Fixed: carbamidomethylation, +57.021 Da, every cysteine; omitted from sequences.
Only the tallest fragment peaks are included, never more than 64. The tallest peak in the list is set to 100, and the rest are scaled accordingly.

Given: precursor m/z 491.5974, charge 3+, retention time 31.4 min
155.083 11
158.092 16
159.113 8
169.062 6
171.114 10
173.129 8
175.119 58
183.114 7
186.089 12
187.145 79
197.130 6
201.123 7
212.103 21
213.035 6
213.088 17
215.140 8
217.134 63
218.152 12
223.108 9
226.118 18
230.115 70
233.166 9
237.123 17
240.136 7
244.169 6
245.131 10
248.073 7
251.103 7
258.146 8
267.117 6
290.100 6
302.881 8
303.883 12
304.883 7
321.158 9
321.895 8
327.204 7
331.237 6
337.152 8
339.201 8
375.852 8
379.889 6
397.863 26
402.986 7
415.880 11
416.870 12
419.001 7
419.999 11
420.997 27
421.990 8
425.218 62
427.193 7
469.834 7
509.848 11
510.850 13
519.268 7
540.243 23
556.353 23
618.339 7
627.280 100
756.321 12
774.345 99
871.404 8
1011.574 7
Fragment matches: 187.145 [a2], 197.130 [b2-H2O], 201.123 [y2-NH3], 215.140 [b2], 218.152 [y2], 331.237 [y3], 556.353 [y5], 1011.574 [y9]
Best hit: TLSCPTKEPQIAK - highly likely
Modified residues: only the fixed ones
Formula: C63H109N17O21S
Precursor error: -0.1 ppm
Bonds covered: 5 of 12
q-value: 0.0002
Protein: Protein O-glucosyltransferase 3 (POGLUT3, Q7Z4H8)
Location: 153-165
Organism: Homo sapiens
Residues the ladder does not order: T1-L2, S3-C4, P5-E8, P9-Q10, A12-K13

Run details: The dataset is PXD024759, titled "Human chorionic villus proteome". The biological source of the sample is Homo sapiens. Sample details: material: chorionic villus. The digest was prepared with trypsin. What were the spectra measured on? Q Exactive.